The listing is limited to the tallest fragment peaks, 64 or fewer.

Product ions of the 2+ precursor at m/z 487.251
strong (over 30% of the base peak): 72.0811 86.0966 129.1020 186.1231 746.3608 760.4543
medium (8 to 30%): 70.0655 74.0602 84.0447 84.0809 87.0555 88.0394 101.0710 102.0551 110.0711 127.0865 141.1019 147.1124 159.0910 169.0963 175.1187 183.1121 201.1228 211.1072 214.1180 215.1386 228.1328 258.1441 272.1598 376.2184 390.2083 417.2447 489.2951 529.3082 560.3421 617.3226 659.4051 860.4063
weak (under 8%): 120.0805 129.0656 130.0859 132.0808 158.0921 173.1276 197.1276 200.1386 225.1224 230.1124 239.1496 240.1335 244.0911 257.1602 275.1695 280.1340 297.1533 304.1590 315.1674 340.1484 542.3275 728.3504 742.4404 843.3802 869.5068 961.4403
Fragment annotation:
mz,ion
175.1187,y1
304.1590,y2
417.2447,y3
617.3226,y5
746.3608,y6
860.4063,y7
228.1328,b2
158.0921,y1-NH3
728.3504,y6-H2O
843.3802,y7-NH3
211.1072,b2-NH3
340.1484,b3-NH3
200.1386,a2
84.0447,E-H2O immonium
86.0966,L/I immonium
87.0555,N immonium
102.0551,E immonium
Assignment: LNEEALER, probability 99%
Mods: none
Formula: C40H68N12O16
Intensity explained: 29%
Bond coverage: 6 of 7
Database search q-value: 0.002
Protein match: ATL (MEDL_2902, A0A8S3PUR0)
Position in protein: 33-40
Organism: Mytilus edulis
Observed mass: 972.487 Da
Order taken from the database: E4-A5
Further peaks fit a co-eluting peptide: NVTVALTQK (2+, m/z 487.29): y1 147.1124, b2 214.1180, y2 275.1695, b3 315.1674, y3 376.2184, y6 659.4051, y7 760.4543

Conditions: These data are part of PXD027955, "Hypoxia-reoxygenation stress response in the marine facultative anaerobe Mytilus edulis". The sample is from Mytilus edulis. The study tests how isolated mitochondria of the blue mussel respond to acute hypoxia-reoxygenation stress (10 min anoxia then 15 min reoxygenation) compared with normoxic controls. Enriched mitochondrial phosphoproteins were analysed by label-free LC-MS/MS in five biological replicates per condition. The sample: material: digestive gland mitochondria; extract: phosphoprotein enrichment; treatment: normoxic control. Digested with trypsin. Acquired on Q Exactive.